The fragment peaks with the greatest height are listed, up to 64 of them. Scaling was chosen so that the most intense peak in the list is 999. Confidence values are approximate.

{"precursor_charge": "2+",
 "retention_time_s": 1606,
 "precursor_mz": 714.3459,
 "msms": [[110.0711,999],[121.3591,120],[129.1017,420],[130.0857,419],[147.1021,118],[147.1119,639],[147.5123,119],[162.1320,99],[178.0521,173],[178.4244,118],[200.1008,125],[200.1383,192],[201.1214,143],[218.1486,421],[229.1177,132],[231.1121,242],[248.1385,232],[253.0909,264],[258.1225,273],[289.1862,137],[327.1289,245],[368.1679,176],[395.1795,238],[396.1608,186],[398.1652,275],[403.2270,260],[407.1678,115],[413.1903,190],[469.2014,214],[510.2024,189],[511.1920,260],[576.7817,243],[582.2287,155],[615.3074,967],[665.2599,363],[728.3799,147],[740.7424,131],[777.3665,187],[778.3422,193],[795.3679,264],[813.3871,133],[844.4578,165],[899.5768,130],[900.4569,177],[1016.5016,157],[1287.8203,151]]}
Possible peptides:
* QFHDATLPDNAAK (confidence 99%)
Precursor mass error: -4.8 ppm; Intensity explained: 70%; Cleavages seen: 7 of 12; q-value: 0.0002; Source protein: Phosphomethylpyrimidine synthase (thiC, A0A0K2G9W3); Protein's organism: Nitrospira moscoviensis; Stretches of unproven order: Q1-F2, D4-L7, P8-D9
Fragment annotation:
* 110.0711 = H immonium
* 615.3074 = y6
* 147.1119 = y1
* 218.1486 = y2
* 129.1017 = y1-18
* 130.0857 = y1-17
* 398.1652 = internal PDNA
* 258.1225 = b2-18
* 795.3679 = b7-18
* 253.0909 = internal HD
* 511.1920 = b4-17
* 403.2270 = y4
* 327.1289 = internal PDN
* 576.7817 = y11^2+
* 395.1795 = b3-18
* 248.1385 = a2
* 469.2014 = internal PDNAA
* 200.1383 = y2-18
* 413.1903 = b3
* 510.2024 = b4-18
* 396.1608 = b3-17
* 582.2287 = b5-17
* 201.1214 = y2-17
* 289.1862 = y3
* 813.3871 = b7

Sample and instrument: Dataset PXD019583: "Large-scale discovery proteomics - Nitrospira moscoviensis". Sample origin: Nitrospira moscoviensis. Recorded for this sample: run type: fraction series; strain: M-1; genome: NZ_CP011801.1; material: cells; medium: NOB mineral salts medium with nitrite; setting: membrane bioreactor, steady state; extract: soluble protein fraction, high pH reversed-phase fractionated; fraction: high pH fraction 2. enzyme=trypsin. The mass spectrometer was Q Exactive.